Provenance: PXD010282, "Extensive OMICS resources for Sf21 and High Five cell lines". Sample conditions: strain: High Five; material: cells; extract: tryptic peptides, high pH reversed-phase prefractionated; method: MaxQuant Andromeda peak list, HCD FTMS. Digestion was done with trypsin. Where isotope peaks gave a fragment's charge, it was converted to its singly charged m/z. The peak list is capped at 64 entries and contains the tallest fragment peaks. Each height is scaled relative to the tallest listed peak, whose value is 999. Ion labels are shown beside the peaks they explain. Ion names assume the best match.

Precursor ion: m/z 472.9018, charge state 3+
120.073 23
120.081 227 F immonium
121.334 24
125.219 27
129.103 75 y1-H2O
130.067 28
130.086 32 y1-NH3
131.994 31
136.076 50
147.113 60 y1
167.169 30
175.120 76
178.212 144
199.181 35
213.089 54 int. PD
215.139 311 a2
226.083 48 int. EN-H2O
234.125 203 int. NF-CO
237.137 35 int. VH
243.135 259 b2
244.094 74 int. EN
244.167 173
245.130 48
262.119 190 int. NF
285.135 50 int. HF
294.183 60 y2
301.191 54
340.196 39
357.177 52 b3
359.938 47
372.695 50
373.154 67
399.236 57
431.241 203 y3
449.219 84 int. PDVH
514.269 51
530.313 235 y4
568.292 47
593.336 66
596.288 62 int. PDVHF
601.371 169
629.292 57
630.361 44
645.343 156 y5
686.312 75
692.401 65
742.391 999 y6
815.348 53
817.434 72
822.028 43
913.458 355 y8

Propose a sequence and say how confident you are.
IENFGNPDVHFK
Match confidence: confident
Competing matches: none close

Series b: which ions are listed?
b2 and b3.

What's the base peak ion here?
Ion: y6. m/z: 742.391. Corresponds to the last 6 residues (PDVHFK), charge 1+.